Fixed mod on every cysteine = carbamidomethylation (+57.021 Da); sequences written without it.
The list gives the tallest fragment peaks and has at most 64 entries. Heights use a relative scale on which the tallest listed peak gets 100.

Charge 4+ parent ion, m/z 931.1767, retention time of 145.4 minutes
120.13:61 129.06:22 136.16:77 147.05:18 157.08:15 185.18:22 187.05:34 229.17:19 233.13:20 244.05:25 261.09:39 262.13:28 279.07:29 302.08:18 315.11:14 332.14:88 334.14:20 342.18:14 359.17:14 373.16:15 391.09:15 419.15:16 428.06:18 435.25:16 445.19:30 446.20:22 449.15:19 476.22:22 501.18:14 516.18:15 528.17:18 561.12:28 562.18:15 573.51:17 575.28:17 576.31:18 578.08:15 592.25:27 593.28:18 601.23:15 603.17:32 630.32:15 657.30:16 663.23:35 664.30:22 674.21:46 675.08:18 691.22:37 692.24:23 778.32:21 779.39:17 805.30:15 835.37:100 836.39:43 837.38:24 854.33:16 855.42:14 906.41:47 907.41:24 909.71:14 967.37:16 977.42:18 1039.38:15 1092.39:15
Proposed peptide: YDANNIYLATTYSETLNM[Oxidation]TTFGEDAAGDAFIANK
Conf.: probable
Elemental formula: C163H241N39O59S
Precursor error: -0.0 ppm
Explained intensity: 57%
Order taken from the database: Y1-D2, A3-N5, A9-E23
Fragment ions: 835.37 (y8); 332.14 (y3); 136.16 (imm Y); 120.13 (imm F); 906.41 (y9); 674.21 (b6-NH3); 836.39 (y8 iso1); 261.09 (y2); 691.22 (b6); 663.23 (y6); 445.19 (y4); 279.07 (b2); 561.12 (b5-NH3); 592.25 (y5); 244.05 (y2-NH3); 907.41 (y9 iso1); 129.06 (y1-H2O); 778.32 (y7); 147.05 (y1); 675.08 (b6-NH3 iso1); 977.42 (y10); 575.28 (y5-NH3); 967.37 (b8); 854.33 (b7); 578.08 (b5); 1092.39 (y11); 315.11 (y3-NH3)

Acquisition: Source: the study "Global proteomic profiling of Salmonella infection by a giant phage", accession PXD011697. The sample originates from Salmonella phage SPN3US. Conditions of this sample: material: cells; medium: M9CA medium with glucose. The proteins underwent trypsin digestion. Acquired on Orbitrap Fusion Lumos. Fragment tolerance: 0.5 m/z.